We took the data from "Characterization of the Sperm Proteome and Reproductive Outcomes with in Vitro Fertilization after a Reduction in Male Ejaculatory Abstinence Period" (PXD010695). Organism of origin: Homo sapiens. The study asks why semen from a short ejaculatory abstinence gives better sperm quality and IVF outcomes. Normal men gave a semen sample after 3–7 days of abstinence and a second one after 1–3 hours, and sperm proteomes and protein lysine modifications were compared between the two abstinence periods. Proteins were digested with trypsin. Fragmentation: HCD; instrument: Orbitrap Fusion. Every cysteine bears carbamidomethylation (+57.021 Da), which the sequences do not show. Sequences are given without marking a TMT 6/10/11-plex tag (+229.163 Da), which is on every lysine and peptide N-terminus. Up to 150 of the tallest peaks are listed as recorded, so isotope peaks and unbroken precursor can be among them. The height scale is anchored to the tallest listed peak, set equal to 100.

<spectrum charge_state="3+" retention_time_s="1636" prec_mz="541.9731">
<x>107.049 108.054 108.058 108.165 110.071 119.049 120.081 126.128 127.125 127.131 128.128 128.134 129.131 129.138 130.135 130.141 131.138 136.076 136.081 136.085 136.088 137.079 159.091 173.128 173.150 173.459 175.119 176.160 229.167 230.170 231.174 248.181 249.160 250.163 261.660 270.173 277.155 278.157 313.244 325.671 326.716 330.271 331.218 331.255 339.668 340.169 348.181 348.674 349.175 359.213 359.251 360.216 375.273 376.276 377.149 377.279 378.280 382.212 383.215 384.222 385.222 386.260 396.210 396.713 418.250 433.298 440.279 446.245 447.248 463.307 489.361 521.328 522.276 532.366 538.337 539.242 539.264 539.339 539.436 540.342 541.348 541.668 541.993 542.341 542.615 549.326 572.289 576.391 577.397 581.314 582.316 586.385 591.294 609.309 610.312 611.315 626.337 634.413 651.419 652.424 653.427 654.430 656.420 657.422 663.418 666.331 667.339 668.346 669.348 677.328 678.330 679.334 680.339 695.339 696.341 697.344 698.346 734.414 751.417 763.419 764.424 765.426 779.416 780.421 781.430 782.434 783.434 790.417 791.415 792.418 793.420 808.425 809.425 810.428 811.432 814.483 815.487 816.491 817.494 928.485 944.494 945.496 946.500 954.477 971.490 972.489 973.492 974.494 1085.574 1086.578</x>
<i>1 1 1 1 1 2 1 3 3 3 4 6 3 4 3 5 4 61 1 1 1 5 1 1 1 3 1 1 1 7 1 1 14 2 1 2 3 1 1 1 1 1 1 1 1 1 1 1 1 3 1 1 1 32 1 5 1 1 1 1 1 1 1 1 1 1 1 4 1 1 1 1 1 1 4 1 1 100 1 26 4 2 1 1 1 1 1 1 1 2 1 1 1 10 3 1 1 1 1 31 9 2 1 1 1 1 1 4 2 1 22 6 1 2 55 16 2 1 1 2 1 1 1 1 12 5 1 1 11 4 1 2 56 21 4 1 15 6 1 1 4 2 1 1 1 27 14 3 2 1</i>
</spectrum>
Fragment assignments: 126.128 = tag reporter, 127.125 = tag reporter, 127.131 = tag reporter, 128.128 = tag reporter, 128.134 = tag reporter, 129.131 = tag reporter, 129.138 = tag reporter, 130.135 = tag reporter, 130.141 = tag reporter, 131.138 = tag reporter, 136.076 = imm Y, 230.170 = tag ion, 231.174 = tag ion isotope, 249.160 = int IY-CO, 250.163 = int IY-CO isotope, 261.660 = y2-NH3^2+, 270.173 = y2^2+, 277.155 = int IY, 278.157 = int IY isotope, 326.716 = y3^2+, 331.218 = a1, 359.213 = b1, 359.251 = y1-NH3, 360.216 = b1 isotope, 376.276 = y1, 377.279 = y1 isotope, 378.280 = y1 2nd isotope, 418.250 = a2, 446.245 = b2, 447.248 = b2 isotope, 521.328 = y2-H2O, 539.339 = y2, 540.342 = y2 isotope, 541.348 = y2 2nd isotope, 581.314 = a3, 582.316 = a3 isotope, 591.294 = b3-H2O, 609.309 = b3, 610.312 = b3 isotope, 611.315 = b3 2nd isotope, 634.413 = y3-H2O, 652.424 = y3, 653.427 = y3 isotope, 654.430 = y3 2nd isotope, 668.346 = a4, 669.348 = a4 isotope, 678.330 = b4-H2O, 679.334 = b4-H2O isotope, 680.339 = b4-H2O 2nd isotope, 696.341 = b4, 697.344 = b4 isotope, 698.346 = b4 2nd isotope, 781.430 = a5, 782.434 = a5 isotope, 783.434 = a5 2nd isotope, 791.415 = b5-H2O, 792.418 = b5-H2O isotope, 793.420 = b5-H2O 2nd isotope, 809.425 = b5, 810.428 = b5 isotope, 811.432 = b5 2nd isotope, 815.487 = y4, 816.491 = y4 isotope, 817.494 = y4 2nd isotope, 944.494 = a6, 945.496 = a6 isotope, 946.500 = a6 2nd isotope, 954.477 = b6-H2O, 972.489 = b6, 973.492 = b6 isotope, 974.494 = b6 2nd isotope, 1085.574 = b7, 1086.578 = b7 isotope
Top candidate: ESYSIYIYK
Assignment confidence: 99%
Elemental formula: C72[13C]8H120N12[15N]2O21 | Mass error: +0.8 ppm | Share of listed intensity explained: 91% | Bond coverage: 8 of 8